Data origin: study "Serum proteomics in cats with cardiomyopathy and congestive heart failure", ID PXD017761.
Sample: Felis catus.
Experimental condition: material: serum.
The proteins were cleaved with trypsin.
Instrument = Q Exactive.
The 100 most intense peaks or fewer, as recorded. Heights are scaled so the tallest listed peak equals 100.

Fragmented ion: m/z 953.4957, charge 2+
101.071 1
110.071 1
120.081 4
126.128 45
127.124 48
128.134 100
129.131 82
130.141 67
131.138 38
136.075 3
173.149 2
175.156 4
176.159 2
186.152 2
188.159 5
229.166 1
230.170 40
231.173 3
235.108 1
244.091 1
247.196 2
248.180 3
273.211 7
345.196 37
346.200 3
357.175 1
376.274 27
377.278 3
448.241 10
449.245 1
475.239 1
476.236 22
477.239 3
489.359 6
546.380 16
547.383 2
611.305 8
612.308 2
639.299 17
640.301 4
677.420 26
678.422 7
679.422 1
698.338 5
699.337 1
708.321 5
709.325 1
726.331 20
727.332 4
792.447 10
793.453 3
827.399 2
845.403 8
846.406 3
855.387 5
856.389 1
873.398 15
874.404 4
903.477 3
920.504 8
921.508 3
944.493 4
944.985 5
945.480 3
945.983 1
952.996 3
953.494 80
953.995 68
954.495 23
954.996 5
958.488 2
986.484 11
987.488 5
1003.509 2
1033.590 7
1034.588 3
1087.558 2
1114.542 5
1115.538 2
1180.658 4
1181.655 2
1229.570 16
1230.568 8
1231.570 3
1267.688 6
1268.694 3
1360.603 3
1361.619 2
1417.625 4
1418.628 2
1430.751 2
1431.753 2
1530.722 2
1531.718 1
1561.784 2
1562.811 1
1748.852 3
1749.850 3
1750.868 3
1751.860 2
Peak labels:
128.134	reporter
129.131	reporter
953.494	prec^2
953.995	prec^2+i
130.141	reporter
127.124	reporter
126.128	reporter
230.170	cleaved tag
131.138	reporter
345.196	b1
376.274	y1
677.420	y4
954.495	prec^2+2i
476.236	b2
726.331	b4
639.299	b3
1229.570	b8
546.380	y3
873.398	b5
986.484	b6
448.241	a2
792.447	y5
611.305	a3
845.403	a5
920.504	y6
1230.568	b8+i
678.422	y4+i
1033.590	y7
1267.688	y9
489.359	y2
954.996	prec^2+3i
944.985	prec-NH3^2
855.387	b5-H2O
1114.542	b7
708.321	b4-H2O
698.338	a4
987.488	b6+i
874.404	b5+i
727.332	b4+i
640.301	b3+i
1180.658	y8
1417.625	b10
944.493	prec-H2O^2
120.081	imm. F
1268.694	y9+i
477.239	b2+i
846.406	a5+i
346.200	b1+i
377.278	y1+i
793.453	y5+i
921.508	y6+i
1034.588	y7+i
903.477	y6-NH3
1360.603	b9
231.173	cleaved tag+i
136.075	imm. Y
945.480	prec-NH3^2+i
1231.570	b8+2i
1430.751	y10
547.383	y3+i
1115.538	b7+i
612.308	a3+i
958.488	a6
1418.628	b10+i
1530.722	b11
1181.655	y8+i
1561.784	y11
1431.753	y10+i
244.091	int(QD)
357.175	int(LQD)
449.245	a2+i
856.389	b5-H2O+i
945.983	prec-NH3^2+2i
699.337	a4+i
1531.718	b11+i
101.071	imm. Q
235.108	int(SF)
679.422	y4+2i
709.325	b4-H2O+i
Match: [TMT6plex]-DMYSFLQDMGLK[TMT6plex]
Probability: 99%
Precursor mass error: -0.7 ppm
Backbone bonds with an ion: 11 of 11
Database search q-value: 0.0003
Precursor neutral mass: 1904.977 Da
Order not fixed by the main ion series: none